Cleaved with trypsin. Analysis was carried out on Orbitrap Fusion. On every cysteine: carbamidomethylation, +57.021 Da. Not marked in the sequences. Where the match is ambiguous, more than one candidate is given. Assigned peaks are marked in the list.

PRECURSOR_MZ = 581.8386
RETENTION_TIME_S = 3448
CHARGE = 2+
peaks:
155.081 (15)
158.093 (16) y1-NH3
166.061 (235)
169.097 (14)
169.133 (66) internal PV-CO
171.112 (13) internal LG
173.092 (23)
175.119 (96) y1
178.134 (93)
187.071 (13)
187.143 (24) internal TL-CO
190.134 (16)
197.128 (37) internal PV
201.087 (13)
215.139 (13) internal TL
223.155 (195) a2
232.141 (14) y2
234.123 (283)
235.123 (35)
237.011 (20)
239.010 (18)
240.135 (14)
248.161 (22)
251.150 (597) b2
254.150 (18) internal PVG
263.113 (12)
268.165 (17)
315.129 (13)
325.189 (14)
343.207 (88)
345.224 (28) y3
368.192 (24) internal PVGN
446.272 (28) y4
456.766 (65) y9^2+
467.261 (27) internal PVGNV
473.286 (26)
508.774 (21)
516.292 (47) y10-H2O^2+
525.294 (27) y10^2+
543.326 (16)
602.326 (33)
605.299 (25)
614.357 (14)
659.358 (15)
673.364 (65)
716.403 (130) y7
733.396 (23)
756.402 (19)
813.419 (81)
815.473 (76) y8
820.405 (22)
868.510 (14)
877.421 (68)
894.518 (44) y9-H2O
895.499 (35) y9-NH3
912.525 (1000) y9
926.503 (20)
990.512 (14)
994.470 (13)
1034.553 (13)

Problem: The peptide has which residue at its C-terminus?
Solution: Arginine (R)

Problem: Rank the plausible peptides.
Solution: LHPVGNVTLGR
How sure: 0.99
Alternatives: n/a
Looks chimeric with: ATLGM(+15.99)AEQGLR, charge 2, m/z 581.80; its peaks: b2 173.092, y4 473.286, y5 602.326, y6 673.364, y8 877.421